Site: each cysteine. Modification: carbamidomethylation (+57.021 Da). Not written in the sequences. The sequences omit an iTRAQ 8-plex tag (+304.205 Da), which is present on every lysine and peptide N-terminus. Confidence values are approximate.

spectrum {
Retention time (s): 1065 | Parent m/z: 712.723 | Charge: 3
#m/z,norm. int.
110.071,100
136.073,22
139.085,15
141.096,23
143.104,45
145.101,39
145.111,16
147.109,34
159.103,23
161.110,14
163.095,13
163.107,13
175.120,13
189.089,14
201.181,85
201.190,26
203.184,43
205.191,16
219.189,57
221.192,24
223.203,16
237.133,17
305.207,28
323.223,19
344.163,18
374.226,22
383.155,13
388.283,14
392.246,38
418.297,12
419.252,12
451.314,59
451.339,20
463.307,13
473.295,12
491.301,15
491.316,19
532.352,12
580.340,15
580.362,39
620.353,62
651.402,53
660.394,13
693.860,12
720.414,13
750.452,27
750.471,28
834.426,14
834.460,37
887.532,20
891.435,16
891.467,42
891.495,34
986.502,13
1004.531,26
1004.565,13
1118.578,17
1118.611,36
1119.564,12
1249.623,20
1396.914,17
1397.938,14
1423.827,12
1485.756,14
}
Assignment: SVEVN[Deamidated]GINMHVAEK, 0.65
Precursor neutral mass: 2135.147 Da
Peak annotations: 110.071: Imm-H, 383.155: internal NMH, 392.246: b1, 451.314: y1, 473.295: b2-H2O, 491.316: b2, 580.362: y2, 620.353: b3, 651.402: y3, 693.860: b10++, 750.471: y4, 834.426: b13-H2O++, 834.460: b5, 887.532: y5, 891.467: b6, 1004.565: b7, 1118.611: b8, 1249.623: b9, 1485.756: b11

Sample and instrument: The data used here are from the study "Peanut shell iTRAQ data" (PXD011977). Sample source (organism): Arachis hypogaea. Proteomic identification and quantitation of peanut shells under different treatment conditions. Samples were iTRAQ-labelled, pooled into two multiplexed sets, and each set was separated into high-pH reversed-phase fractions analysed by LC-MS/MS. Sample conditions: run type: fraction series; material: shell; extract: high-pH reversed-phase peptide fraction; itraq channels: mixed treatment conditions. The digestion used trypsin. Which instrument? TripleTOF 5600.